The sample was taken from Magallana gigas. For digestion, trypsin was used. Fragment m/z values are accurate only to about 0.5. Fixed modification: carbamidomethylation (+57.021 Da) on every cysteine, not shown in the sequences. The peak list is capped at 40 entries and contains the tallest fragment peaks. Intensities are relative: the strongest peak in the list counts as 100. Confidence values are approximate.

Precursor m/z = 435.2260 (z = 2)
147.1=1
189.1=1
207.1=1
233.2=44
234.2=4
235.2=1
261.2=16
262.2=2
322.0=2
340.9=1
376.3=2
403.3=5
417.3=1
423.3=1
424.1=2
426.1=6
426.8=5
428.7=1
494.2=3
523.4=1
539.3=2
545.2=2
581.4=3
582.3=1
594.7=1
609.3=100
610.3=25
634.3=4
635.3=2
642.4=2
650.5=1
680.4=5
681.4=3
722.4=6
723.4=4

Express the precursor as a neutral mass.
868.437 Da, found by subtracting 1.00728 from the m/z and multiplying the difference by 2.

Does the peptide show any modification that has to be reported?
Reportable modification: yes; oxidation on M4.

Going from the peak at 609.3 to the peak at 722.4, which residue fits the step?
The difference is 113.1, which corresponds to leucine or isoleucine (L/I), residue mass 113.1.

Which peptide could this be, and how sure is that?
FIDM[Oxidation]SLK
Confidence in the match: almost certain
Close rivals: none close

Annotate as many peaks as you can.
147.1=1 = y1
189.1=1 = n/a
207.1=1 = n/a
233.2=44 = a2
234.2=4 = n/a
235.2=1 = n/a
261.2=16 = b2
262.2=2 = n/a
322.0=2 = n/a
340.9=1 = n/a
376.3=2 = b3
403.3=5 = n/a
417.3=1 = n/a
423.3=1 = n/a
424.1=2 = n/a
426.1=6 = n/a
426.8=5 = n/a
428.7=1 = n/a
494.2=3 = y4
523.4=1 = n/a
539.3=2 = n/a
545.2=2 = n/a
581.4=3 = n/a
582.3=1 = n/a
594.7=1 = n/a
609.3=100 = y5
610.3=25 = b5
634.3=4 = n/a
635.3=2 = n/a
642.4=2 = n/a
650.5=1 = n/a
680.4=5 = n/a
681.4=3 = n/a
722.4=6 = y6
723.4=4 = b6

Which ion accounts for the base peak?
m/z 609.3 is labelled y5, which refers to the last 5 residues (DMSLK), charge 1+.